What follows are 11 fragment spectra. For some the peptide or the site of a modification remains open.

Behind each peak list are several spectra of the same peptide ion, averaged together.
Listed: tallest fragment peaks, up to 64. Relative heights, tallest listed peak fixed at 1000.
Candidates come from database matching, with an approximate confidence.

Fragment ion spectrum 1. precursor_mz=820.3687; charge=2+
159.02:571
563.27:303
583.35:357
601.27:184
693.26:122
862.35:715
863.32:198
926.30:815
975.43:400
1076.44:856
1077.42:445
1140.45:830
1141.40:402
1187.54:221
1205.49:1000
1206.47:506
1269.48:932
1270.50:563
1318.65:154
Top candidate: DAAIETLM[Oxidation]SEEC[Carbamidomethyl]VR, 0.90
Modified residues: oxidation on M8 and carbamidomethylation on C12; Bonds covered: 5 of 13
Peaks accounted for: a2 at 159.02 | y4 at 563.27 | b6 at 601.27 | y7 at 926.30 | y9 at 1140.45 | y9 M+1 at 1141.40 | y10 at 1269.48 | y10 M+1 at 1270.50

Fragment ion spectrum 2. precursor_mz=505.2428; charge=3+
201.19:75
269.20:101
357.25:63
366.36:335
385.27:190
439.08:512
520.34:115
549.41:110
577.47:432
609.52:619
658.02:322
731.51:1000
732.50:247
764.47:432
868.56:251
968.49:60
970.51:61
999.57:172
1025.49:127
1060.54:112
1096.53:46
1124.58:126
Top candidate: AAGPAM[Oxidation]MHPSEAVTK, 0.65; alternatively AAGPAMM[Oxidation]HPSEAVTK, 0.25
The site of the modification is ambiguous.
Peaks accounted for under the best match: a4 at 269.20 | y7-H2O++ at 357.25 | y7++ at 366.36 | y12+++ at 439.08 | y11++ at 609.52 | y12++ at 658.02 | y7 at 731.51 | y7 M+1 at 732.50 | y8 at 868.56 | y9 at 999.57 | b11 at 1096.53

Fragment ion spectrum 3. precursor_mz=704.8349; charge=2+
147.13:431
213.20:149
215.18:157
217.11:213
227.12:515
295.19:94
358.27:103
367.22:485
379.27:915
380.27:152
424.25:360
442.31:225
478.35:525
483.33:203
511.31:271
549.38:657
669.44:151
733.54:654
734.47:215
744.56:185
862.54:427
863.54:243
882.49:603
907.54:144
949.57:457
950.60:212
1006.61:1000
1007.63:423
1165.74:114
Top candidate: EDGTGSELAAVTMK, 0.99
Modified residues: none; Bonds covered: 8 of 13
Peaks accounted for: y1 at 147.13 | a2 at 217.11 | b2-H2O at 227.12 | y7-H2O++ at 358.27 | y7++ at 367.22 | y3 at 379.27 | y3 M+1 at 380.27 | b5-H2O at 442.31 | y4 at 478.35 | y5 at 549.38 | y7 at 733.54 | y7 M+1 at 734.47 | y8 at 862.54 | y8 M+1 at 863.54 | y9 at 949.57 | y9 M+1 at 950.60 | y10 at 1006.61 | y10 M+1 at 1007.63

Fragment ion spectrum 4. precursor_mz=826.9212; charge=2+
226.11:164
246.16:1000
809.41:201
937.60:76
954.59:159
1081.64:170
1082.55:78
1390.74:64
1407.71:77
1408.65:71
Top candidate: ENINTQTHQLIDAR, 0.60
Peaks accounted for: b2-H2O at 226.11 | y2 at 246.16 | y9 at 1081.64 | y9 M+1 at 1082.55 | b12-NH3 at 1390.74 | b12 at 1407.71 | b12 M+1 at 1408.65

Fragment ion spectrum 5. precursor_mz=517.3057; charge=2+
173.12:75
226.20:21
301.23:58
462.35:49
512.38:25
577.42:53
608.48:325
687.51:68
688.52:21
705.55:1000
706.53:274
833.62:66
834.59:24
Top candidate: AEKPPPIGPK, 0.90
Modified residues: none; Bonds covered: 3 of 9
Peaks accounted for: a2 at 173.12 | y2-H2O at 226.20 | y6 at 608.48 | y7-H2O at 687.51 | y7 at 705.55 | y7 M+1 at 706.53 | y8 at 833.62 | y8 M+1 at 834.59

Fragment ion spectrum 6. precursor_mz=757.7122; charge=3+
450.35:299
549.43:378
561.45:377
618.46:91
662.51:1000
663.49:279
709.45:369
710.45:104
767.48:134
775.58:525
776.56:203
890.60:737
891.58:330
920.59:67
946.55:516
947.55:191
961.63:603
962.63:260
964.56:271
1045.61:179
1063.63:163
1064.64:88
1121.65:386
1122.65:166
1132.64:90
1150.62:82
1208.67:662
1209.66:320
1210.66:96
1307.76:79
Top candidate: AAVHAVC[Carbamidomethyl]GPTVSC[Carbamidomethyl]ADITTLATR, 0.99
Modified residues: carbamidomethylation on C7 and carbamidomethylation on C13; Bonds covered: 11 of 21
Peaks accounted for: b5 at 450.35 | b6 at 549.43 | y5 at 561.45 | y6 at 662.51 | y6 M+1 at 663.49 | b7 at 709.45 | b7 M+1 at 710.45 | y7 at 775.58 | y7 M+1 at 776.56 | y8 at 890.60 | y8 M+1 at 891.58 | b10-H2O at 946.55 | b10-H2O M+1 at 947.55 | y9 at 961.63 | y9 M+1 at 962.63 | b10 at 964.56 | b11-H2O at 1045.61 | b11 at 1063.63 | b11 M+1 at 1064.64 | y10 at 1121.65 | y10 M+1 at 1122.65 | b12-H2O at 1132.64 | b12 at 1150.62 | y11 at 1208.67 | y11 M+1 at 1209.66 | y12 at 1307.76

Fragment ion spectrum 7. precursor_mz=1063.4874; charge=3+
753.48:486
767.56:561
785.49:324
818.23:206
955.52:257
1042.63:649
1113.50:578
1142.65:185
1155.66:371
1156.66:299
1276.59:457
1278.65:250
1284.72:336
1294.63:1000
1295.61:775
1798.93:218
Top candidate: EHMGFSNVNDYPPSDTLELSSDHLIENK, 0.60
Peaks accounted for: y6 at 753.48 | y8 at 955.52 | y9 at 1042.63 | b10-H2O at 1113.50 | y10 at 1155.66 | y10 M+1 at 1156.66 | b11-H2O at 1276.59 | y11 at 1284.72

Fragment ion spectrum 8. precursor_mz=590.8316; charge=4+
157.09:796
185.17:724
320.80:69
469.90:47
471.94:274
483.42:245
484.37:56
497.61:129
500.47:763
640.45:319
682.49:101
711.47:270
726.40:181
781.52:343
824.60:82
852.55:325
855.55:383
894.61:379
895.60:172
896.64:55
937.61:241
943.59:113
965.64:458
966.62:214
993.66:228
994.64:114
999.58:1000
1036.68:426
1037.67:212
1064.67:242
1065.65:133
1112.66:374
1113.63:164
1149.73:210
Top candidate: ALAPLREEGVLVLGSGSATHNLR, 0.99
Modified residues: none; Bonds covered: 10 of 22
Peaks accounted for: y1-H2O or a2 at 157.09 | b2 at 185.17 | y5++ at 320.80 | y9++ at 471.94 | y10++ at 500.47 | y5 at 640.45 | y6 at 711.47 | y21+++ at 726.40 | y8 at 855.55 | b9 at 937.61 | y10 at 999.58 | b10 at 1036.68 | b10 M+1 at 1037.67 | y11 at 1112.66 | y11 M+1 at 1113.63 | b11 at 1149.73

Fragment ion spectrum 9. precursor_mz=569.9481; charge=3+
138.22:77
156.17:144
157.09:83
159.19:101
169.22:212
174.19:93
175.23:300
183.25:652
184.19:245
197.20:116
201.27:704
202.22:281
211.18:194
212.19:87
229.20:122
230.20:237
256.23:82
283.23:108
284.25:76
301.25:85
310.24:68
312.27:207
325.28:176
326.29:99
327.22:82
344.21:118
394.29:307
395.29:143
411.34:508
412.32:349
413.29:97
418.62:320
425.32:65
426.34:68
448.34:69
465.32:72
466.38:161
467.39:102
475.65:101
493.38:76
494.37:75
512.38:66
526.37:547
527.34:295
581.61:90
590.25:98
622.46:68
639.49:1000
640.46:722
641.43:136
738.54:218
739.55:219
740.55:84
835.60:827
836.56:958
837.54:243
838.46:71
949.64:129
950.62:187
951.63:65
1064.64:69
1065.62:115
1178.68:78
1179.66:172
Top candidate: EVNSVNDN[Deamidated]PVIDVHR, 0.75; alternatively EVNSVN[Deamidated]DNPVIDVHR, 0.20
The site of the modification is ambiguous.
Peaks accounted for under the best match: y1 at 175.23 | a2 at 201.27 | b2-H2O at 211.18 | b2 at 229.20 | y2 at 312.27 | b3-H2O at 325.28 | y10+++ or y3-NH3 at 394.29 | y3 at 411.34 | y7++ at 418.62 | y8++ at 475.65 | b5-NH3 at 512.38 | y4 at 526.37 | y10-H2O++ at 581.61 | y10++ at 590.25 | y5-NH3 at 622.46 | y5 at 639.49 | y6 at 738.54 | y7 at 835.60 | y8 at 950.62 | y8 M+1 at 951.63 | y9 at 1065.62 | y10 at 1179.66

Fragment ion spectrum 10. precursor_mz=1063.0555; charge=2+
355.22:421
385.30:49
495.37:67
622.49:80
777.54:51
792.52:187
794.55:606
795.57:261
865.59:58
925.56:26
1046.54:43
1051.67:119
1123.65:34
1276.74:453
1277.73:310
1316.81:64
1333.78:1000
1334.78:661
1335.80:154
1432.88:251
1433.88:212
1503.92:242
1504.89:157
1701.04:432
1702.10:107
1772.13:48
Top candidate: DPAAAPVAVGPGAEGAPPSQLPR, 0.90
Modified residues: none; Bonds covered: 9 of 22
Peaks accounted for: b4 at 355.22 | y3 at 385.30 | b7 at 622.49 | y7-NH3 at 777.54 | b9 at 792.52 | y7 at 794.55 | y7 M+1 at 795.57 | y8 at 865.59 | a13 at 1046.54 | y10 at 1051.67 | y13 at 1276.74 | y13 M+1 at 1277.73 | y14-NH3 at 1316.81 | y14 at 1333.78 | y14 M+1 at 1334.78 | y15 at 1432.88 | y15 M+1 at 1433.88 | y16 at 1503.92 | y16 M+1 at 1504.89

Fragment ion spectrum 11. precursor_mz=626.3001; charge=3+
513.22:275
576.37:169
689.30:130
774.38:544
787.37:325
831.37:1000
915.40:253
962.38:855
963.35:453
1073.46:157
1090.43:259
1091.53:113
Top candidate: DITDKDVQMGFDISHR, 0.90
Modified residues: none; Bonds covered: 4 of 15
Peaks accounted for: y6 at 774.38 | b7 at 787.37 | y7 at 831.37 | b8 at 915.40 | y8 at 962.38 | y8 M+1 at 963.35 | y9-NH3 at 1073.46 | y9 at 1090.43 | y9 M+1 at 1091.53

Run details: The origin of the sample is Zea mays. Fragmentation used: HCD. MS2 resolution: low (0.5 m/z tolerance).